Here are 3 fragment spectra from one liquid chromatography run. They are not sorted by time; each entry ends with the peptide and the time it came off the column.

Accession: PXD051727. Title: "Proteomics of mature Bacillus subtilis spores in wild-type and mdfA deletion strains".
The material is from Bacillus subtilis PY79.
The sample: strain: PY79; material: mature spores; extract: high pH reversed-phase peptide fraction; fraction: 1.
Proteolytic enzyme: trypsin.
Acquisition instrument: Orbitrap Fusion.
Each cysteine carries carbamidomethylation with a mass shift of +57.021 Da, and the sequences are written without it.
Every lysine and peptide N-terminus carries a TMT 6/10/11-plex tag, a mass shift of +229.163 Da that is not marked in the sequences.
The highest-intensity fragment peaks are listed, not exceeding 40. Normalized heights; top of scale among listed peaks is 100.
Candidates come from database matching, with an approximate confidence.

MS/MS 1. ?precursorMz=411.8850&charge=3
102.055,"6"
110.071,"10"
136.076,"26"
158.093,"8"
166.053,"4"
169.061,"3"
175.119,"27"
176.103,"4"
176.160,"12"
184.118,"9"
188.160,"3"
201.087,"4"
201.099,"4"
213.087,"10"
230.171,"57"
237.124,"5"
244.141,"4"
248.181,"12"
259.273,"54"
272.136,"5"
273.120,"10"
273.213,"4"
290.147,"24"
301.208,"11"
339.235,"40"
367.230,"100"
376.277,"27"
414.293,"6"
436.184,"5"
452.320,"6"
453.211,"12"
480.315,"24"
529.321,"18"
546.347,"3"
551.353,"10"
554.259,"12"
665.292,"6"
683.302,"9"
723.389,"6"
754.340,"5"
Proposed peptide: HLAETYN[Deamidated]R
Match confidence: 99%
Alternatives: none found
Peak assignments:
mz,ion
367.230,b1+
230.171,intact tag
339.235,a1+
175.119,y1+
136.076,immonium Y
290.147,y2+
480.315,b2+
554.259,y4+
453.211,y3+
110.071,immonium H
551.353,b3+
273.120,y2-NH3+
683.302,y5+
184.118,b1++
158.093,y1-NH3+
665.292,y5-H2O+
452.320,a2+
102.055,immonium E
754.340,y6+
436.184,y3-NH3+
272.136,y2-H2O+
201.087,internal-AE
Elution time: 17.8 minutes

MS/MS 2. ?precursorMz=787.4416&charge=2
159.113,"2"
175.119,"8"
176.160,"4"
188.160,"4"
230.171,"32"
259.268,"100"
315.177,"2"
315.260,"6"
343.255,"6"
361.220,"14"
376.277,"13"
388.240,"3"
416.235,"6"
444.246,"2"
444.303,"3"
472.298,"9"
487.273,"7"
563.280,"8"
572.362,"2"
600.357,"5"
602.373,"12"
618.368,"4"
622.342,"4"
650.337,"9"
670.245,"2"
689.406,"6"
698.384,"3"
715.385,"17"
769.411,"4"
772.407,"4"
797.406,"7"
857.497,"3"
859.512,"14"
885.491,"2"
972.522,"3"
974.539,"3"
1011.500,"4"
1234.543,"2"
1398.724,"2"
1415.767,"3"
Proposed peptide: LEQN[Deamidated]GLSPEK
Match confidence: 99%
Alternatives: none found
Peak assignments:
mz,ion
230.171,intact tag
715.385,b4+
859.512,y6+
376.277,y1+
602.373,y3+
472.298,b2+
689.406,y4+
343.255,b1+
315.260,a1+
600.357,b3+
772.407,b5+
974.539,y7+
857.497,a6+
972.522,b7+
444.303,a2+
572.362,a3+
885.491,b6+
Elution time: 45.5 minutes

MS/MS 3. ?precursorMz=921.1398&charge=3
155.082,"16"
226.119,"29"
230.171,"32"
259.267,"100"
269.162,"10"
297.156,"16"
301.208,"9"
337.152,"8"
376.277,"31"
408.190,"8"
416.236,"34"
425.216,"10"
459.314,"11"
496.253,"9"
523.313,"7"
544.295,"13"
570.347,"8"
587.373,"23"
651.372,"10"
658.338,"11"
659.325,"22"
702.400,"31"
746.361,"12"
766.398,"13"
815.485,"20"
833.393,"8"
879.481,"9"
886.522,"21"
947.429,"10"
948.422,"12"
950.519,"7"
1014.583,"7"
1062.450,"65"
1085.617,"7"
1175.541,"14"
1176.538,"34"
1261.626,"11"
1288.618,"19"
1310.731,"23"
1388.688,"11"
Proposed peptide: AN[Deamidated]QN[Deamidated]SSNDLLVPGAAQAIDQM[Oxidation]K
Match confidence: 95%
Alternatives: none found
Peak assignments:
mz,ion
1062.450,b8+
416.236,b2+
230.171,intact tag
702.400,y4-CH4SO+
376.277,y1+
226.119,internal-PGA
587.373,y3-CH4SO+
1310.731,y11-CH4SO+
659.325,b4+
886.522,y6-CH4SO+
815.485,y5-CH4SO+
1288.618,b10+
297.156,internal-PGAA
1175.541,b9+
544.295,b3+
766.398,y4+
746.361,b5+
459.314,y2-CH4SO+
425.216,internal-PGAAQ
947.429,b7+
651.372,y3+
496.253,internal-PGAAQA
301.208,b1+
879.481,y5+
833.393,b6+
950.519,y6+
523.313,y2+
1085.617,y8-CH4SO+
1014.583,y7-CH4SO+
Elution time: 67.7 minutes